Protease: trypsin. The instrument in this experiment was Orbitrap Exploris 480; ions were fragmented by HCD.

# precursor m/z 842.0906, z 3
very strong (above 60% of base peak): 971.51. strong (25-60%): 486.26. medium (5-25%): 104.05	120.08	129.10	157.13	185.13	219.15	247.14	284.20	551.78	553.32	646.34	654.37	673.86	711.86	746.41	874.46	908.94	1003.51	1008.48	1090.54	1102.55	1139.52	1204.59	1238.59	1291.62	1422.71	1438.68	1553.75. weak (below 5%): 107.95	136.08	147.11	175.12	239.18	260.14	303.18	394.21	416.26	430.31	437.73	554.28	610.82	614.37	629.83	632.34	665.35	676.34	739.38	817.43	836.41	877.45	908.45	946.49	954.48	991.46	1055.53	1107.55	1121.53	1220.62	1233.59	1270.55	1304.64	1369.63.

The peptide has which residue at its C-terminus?
Residue: arginine (R).

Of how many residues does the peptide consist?
The peptide is 22 residues long.

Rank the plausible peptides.
ALVMKAKEYADAMMPGYTHLQR - confident

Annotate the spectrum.
175.12 -> y1, 303.18 -> y2, 416.26 -> y3, 553.32 -> y4, 654.37 -> y5, 817.43 -> y6, 874.46 -> y7, 437.73 -> y7²⁺, 971.51 -> y8, 486.26 -> y8²⁺, 1102.55 -> y9, 551.78 -> y9²⁺, 1233.59 -> y10, 991.46 -> y17²⁺, 185.13 -> b2, 284.20 -> b3, 614.37 -> b6, 610.82 -> b11²⁺, 646.34 -> b12²⁺, 1422.71 -> b13, 711.86 -> b13²⁺, 1553.75 -> b14, 954.48 -> y8-NH3, 157.13 -> a2, 836.41 -> precursor-NH3³⁺, 260.14 -> internal-MK, 104.05 -> imm(M), 136.08 -> imm(Y)

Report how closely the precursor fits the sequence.
theoretical_mz=842.0885; error=+2.5 ppm.